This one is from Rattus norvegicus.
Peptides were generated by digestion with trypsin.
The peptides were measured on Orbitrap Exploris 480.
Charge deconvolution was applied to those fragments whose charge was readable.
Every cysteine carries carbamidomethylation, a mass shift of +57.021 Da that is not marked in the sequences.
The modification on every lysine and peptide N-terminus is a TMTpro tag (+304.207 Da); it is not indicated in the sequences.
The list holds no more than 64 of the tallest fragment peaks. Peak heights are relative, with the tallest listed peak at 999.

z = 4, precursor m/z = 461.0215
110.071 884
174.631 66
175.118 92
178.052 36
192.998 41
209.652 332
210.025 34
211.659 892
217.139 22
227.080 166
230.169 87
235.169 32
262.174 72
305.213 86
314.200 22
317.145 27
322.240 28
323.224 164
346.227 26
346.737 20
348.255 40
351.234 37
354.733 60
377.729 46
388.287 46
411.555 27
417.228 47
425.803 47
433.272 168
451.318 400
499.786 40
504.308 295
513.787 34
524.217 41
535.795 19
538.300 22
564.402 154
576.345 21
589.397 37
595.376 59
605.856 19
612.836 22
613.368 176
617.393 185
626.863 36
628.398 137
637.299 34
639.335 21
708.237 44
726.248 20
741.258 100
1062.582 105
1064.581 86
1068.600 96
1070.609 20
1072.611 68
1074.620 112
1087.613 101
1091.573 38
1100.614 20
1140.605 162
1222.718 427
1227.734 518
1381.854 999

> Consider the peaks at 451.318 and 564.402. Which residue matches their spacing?
The interval measures 113.084 and matches leucine or isoleucine (L/I), residue mass 113.084.

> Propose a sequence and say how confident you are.
QALHSGQNHLK (firm, 99%)

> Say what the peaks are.
m/z 110.071: Imm-H
m/z 305.213: cleaved tag
m/z 351.234: y3++
m/z 377.729: b4++
m/z 433.272: b1
m/z 451.318: y1
m/z 504.308: b2
m/z 513.787: b7++
m/z 535.795: y7-NH3++
m/z 564.402: y2
m/z 589.397: a3
m/z 612.836: y8++
m/z 617.393: b3
m/z 639.335: b9++
m/z 1087.613: y7
m/z 1140.605: b8

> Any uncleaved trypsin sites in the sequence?
Missed cleavages: none.

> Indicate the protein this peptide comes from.
Delta-1-pyrroline-5-carboxylate synthase (Aldh18a1, A0A8I6AAN3), residues 139 to 149.